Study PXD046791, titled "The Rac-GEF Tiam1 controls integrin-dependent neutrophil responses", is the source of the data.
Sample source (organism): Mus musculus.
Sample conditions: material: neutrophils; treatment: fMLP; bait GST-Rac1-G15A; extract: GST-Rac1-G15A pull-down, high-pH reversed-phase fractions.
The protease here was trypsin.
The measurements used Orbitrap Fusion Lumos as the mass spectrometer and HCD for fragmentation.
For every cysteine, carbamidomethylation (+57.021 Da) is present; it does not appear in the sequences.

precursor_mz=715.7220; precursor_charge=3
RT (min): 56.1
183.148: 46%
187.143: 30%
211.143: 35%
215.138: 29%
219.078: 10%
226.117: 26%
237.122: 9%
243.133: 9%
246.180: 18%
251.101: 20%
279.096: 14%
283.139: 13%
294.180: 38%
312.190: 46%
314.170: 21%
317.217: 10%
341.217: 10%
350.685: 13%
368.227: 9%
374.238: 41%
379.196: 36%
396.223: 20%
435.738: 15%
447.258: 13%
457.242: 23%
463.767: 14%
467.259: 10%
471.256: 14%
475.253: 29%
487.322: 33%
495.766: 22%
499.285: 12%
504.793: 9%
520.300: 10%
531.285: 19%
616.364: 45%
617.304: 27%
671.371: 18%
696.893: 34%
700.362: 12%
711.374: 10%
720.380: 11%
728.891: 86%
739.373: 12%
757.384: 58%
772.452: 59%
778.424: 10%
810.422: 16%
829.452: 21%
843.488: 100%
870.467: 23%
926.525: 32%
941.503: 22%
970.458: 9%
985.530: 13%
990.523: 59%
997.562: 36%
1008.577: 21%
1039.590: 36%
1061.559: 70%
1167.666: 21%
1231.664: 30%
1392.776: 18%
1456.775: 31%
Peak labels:
- internal-PI-CO, 183.148
- a2, 187.143
- internal-PI, 211.143
- b2, 215.138
- internal-AM(ox), 219.078
- internal-PQ, 226.117
- internal-EI, 243.133
- y2, 246.180
- internal-PQG, 283.139
- b3-H2O, 294.180
- b3, 312.190
- y3, 317.217
- internal-IGAV, 341.217
- y4, 374.238
- internal-PQGL, 396.223
- y9-CH4SO 2+, 463.767
- internal-PQGLA, 467.259
- internal-PITY, 475.253
- y5, 487.322
- y9 2+, 495.766
- y10-CH4SO 2+, 499.285
- y10 2+, 531.285
- y6, 616.364
- b6-H2O, 671.371
- y14-CH4SO 2+, 696.893
- internal-PITYPQ, 700.362
- y14-NH3 2+, 720.380
- y14 2+, 728.891
- y7, 772.452
- y15-CH4SO 2+, 778.424
- y15 2+, 810.422
- y8, 843.488
- y9-CH4SO, 926.525
- y9, 990.523
- y10-CH4SO, 997.562
- y10, 1061.559
- y12-CH4SO, 1167.666
- y12, 1231.664
- y14-CH4SO, 1392.776
- y14, 1456.775
Call: LTPITYPQGLAM(ox)AK(fo)EIGAVK
ID confidence: 0.90
Modifications: oxidation on M12 and formylation on K14
Chemical formula: C97H161N23O29S
Error: -5.1 ppm
Matched intensity: 73%
Bond coverage: 14 of 19
Protein: Ras-related C3 botulinum toxin substrate 1 (Rac1, P63001)
Protein's organism: Mus musculus
Neutral mass: 2144.144 Da
Residues the ladder does not order: L1-T2, I4-T5, P7-Q8, G9-L10, V19-K20